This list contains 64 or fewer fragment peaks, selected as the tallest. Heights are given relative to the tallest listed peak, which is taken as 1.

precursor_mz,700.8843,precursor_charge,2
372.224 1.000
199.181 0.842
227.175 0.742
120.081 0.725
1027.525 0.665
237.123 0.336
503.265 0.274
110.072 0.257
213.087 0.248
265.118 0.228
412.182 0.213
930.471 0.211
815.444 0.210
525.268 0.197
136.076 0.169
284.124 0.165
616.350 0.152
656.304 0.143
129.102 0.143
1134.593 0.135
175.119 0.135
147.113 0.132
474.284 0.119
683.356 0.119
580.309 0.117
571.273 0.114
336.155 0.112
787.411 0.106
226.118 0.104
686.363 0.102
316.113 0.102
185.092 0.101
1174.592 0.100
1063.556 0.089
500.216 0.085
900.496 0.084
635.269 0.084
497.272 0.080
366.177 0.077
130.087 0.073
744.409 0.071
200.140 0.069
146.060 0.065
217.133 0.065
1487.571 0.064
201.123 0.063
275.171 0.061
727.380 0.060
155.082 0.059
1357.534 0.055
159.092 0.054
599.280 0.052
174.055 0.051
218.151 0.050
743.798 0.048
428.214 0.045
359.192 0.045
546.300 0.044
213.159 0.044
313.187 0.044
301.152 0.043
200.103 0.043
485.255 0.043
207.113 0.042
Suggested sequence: LLFPDAQLMPGAK
Confidence: 0.99
Modified residues: none
Chemical formula: C65H105N15O17S
Share of listed intensity explained: 68%
Cleavages seen: 11 of 12
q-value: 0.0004
From protein: pseudouridine 5'-phosphatase (LOC118277999, A0A2H1WMW9)
Observed mass: 1399.754 Da
Residues whose order the peaks leave open: none
Fragment annotation: 120.081 F immonium | 129.102 y1-H2O | 130.087 y1-NH3 | 147.113 y1 | 155.082 int. PG | 185.092 int. PD-CO | 199.181 a2 | 200.103 int. AQ | 200.140 y2-H2O | 201.123 y2-NH3 | 213.087 int. PD | 218.151 y2 | 226.118 int. PGA | 227.175 b2 | 275.171 y3 | 284.124 int. PDA | 313.187 int. AQL | 372.224 y4 | 412.182 int. PDAQ | 428.214 int. DAQL | 503.265 y5 | 525.268 int. PDAQL | 616.350 y6 | 656.304 int. PDAQLM | 727.380 y7-NH3 | 744.409 y7 | 815.444 y8 | 930.471 y9 | 1027.525 y10 | 1174.592 y11

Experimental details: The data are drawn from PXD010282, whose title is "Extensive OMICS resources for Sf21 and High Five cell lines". The study covers Spodoptera frugiperda and Trichoplusia ni. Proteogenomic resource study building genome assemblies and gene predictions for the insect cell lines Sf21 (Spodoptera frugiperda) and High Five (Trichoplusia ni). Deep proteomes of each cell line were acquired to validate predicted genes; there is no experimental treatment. Sample details: strain: Sf21; material: cells; extract: tryptic peptides, high pH reversed-phase prefractionated; method: MaxQuant Andromeda peak list, HCD FTMS. Proteolytic enzyme: trypsin. Charge deconvolution was applied to those fragments whose charge was readable.